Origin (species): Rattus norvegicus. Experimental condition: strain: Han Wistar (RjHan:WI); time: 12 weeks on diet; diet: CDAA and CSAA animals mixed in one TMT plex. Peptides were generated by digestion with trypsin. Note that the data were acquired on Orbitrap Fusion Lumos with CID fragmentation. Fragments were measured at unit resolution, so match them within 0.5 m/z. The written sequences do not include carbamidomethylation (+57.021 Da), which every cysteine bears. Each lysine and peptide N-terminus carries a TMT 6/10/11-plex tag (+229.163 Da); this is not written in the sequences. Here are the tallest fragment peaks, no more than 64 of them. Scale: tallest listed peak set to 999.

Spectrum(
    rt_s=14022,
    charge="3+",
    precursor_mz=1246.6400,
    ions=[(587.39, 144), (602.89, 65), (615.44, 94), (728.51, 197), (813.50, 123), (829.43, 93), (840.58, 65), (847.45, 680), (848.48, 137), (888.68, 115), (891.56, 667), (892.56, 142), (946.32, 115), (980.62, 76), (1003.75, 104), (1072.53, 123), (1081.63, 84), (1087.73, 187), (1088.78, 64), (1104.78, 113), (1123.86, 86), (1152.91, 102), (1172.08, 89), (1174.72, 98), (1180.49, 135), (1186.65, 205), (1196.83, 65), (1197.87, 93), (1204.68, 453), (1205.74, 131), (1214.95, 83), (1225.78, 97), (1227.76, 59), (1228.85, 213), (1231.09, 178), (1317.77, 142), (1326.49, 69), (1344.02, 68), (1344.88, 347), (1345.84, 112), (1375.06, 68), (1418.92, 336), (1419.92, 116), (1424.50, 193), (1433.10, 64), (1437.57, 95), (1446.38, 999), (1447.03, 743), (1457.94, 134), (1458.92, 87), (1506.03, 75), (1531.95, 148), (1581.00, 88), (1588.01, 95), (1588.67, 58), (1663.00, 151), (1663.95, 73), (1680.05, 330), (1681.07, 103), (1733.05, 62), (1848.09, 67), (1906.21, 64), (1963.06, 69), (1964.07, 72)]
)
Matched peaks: 847.45 is y8+, 1204.68 is y9+ +K, 602.89 is y9++, 1317.77 is y10+ +I, 1418.92 is y11+ +T, 1531.95 is y12+ +L, 1663.00 is y13+ +M, 888.68 is y14++ +I, 946.32 is y15++ +D, 1003.75 is y16++ +D, 1197.87 is y19++ +LCD, 1326.49 is y22++ +SAV, 1424.50 is y24++ +PV, 1506.03 is y25++ +Y, 615.44 is b5+, 728.51 is b6+ +L, 891.56 is b7+ +Y, 1087.73 is b9+ +PV, 1174.72 is b10+ +S, 1344.88 is b12+ +AV, 1457.94 is b13+ +L, 1733.05 is b15+ +CD, 1848.09 is b16+ +D, 1963.06 is b17+ +D, 1446.38 is b23++, 1588.01 is b26++ +PGE, 1123.86 is b28+++ +HG, 1152.91 is b29+++ +S, 829.43 is y8-H2O+, 1227.76 is b11-H2O+, 1437.57 is b23-H2O++, 1186.65 is y9-H2O+ or b30+++, 848.48 is y8+ 13C, 892.56 is b7+ 13C, 1088.78 is b9+ 13C, 1205.74 is y9+ 13C, 1345.84 is b12+ 13C, 1419.92 is y11+ 13C, 1458.92 is b13+ 13C, 1663.95 is y13+ 13C, 1964.07 is b17+ 13C
Best match: ALSGGLYPVSAVLCDDDIMLTIKPGEHGSTY, probability 99%
Calculated mass: 3736.9098 Da
Precursor error: -3.1 ppm
Share of listed intensity explained: 70%
From protein: Ornithine aminotransferase, mitochondrial (Oat, P04182)
Protein positions: 293-323
Species: Rattus norvegicus
Observed mass: 3736.898 Da
Specificity: one end was not made by the enzyme
Stretches of unproven order: A1-G5, P8-V9, A11-V12, C14-D15, P24-E26, H27-G28, T30-Y31